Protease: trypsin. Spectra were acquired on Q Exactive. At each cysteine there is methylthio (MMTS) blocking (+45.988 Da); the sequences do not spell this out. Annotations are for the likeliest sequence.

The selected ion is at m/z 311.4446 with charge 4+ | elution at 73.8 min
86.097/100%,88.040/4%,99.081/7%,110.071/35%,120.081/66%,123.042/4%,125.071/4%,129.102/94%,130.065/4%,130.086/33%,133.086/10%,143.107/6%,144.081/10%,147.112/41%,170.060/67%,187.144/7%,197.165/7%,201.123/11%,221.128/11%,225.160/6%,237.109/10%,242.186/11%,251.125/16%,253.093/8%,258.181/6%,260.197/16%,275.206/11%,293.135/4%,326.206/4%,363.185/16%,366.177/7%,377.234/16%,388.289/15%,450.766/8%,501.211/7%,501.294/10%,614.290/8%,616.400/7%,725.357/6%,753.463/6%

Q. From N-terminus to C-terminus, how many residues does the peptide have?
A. 10 residues in total.

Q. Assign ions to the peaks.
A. 147.112: y1 +K, 275.206: y2 +K, 388.289: y3 +L, 616.400: y5 +DI, 753.463: y6 +H, 377.234: y6++, 450.766: y7++ +F, 501.294: y8++ +T, 242.186: b2 +KL, 129.102: y1-H2O, 130.086: y1-NH3, 258.181: y2-NH3, 225.160: b2-NH3, 326.206: b3-NH3, 725.357: b6-NH3, 363.185: b6-NH3++, 253.093: internal-HD, 366.177: internal-HDI, 501.211: internal-TFHD, 86.097: L/I immonium, 88.040: D immonium, 110.071: H immonium, 120.081: F immonium

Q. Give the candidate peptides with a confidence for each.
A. KLTFHDILKK, very strong, 99%

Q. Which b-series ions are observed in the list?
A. b2.

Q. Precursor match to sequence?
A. Taking 311.4447 as the calculated m/z, the error equals -0.2 ppm.